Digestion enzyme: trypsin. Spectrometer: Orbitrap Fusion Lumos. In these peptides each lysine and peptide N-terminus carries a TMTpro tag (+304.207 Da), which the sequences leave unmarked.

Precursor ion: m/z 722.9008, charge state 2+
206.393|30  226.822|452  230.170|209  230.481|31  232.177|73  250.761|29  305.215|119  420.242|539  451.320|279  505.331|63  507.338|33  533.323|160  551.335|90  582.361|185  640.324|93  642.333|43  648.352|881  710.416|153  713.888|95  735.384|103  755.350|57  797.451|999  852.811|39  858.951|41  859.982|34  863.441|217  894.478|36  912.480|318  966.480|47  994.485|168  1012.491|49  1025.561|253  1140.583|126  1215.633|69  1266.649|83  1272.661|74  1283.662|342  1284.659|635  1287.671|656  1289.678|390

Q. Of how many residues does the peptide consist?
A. 7 residues.

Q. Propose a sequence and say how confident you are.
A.
#1 DLN[+0.9840]SQMK (99%)

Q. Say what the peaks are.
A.
ion	m/z
y4	797.451
b3	648.352
b1	420.242
y5	912.480
y1	451.320
y6	1025.561
b5	863.441
y2	582.361
b6	994.485
b2	533.323
y3	710.416
whole tag	305.215
b4	735.384
a2	505.331

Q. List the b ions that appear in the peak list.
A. b1, b2, b3, b4, b5 and b6.

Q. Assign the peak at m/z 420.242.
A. m/z 420.242 represents b1, namely the first residue (D), charge 1+.

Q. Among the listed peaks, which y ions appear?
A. y1, y2, y3, y4, y5 and y6.

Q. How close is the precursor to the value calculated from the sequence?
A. The deviation from the calculated m/z of 722.9017 is -1.3 ppm.